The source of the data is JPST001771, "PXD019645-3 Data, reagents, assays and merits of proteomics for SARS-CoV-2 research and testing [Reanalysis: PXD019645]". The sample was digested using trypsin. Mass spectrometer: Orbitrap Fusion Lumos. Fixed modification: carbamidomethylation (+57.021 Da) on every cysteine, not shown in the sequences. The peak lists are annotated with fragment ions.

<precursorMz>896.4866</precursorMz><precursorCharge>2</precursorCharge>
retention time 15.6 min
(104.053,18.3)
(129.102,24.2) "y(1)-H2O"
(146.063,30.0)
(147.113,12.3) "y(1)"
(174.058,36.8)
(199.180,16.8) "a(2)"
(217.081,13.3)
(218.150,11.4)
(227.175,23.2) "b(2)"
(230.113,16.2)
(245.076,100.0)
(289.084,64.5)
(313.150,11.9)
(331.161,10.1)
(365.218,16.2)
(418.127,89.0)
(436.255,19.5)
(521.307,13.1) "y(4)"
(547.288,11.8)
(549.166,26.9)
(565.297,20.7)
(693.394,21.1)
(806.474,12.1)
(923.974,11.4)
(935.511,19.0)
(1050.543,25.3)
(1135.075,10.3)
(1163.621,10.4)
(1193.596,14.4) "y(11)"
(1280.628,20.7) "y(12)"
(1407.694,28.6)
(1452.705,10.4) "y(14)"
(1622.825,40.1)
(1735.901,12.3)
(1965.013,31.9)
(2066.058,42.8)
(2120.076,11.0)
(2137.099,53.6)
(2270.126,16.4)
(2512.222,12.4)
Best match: LLLTASGDGCLGIFNIK
Chance of being right: 0.90
PTMs: only the fixed ones
Formula: C80H134N20O24S
Error: -0.8 ppm
Share of listed intensity explained: 14%
Observed mass: 1790.959 Da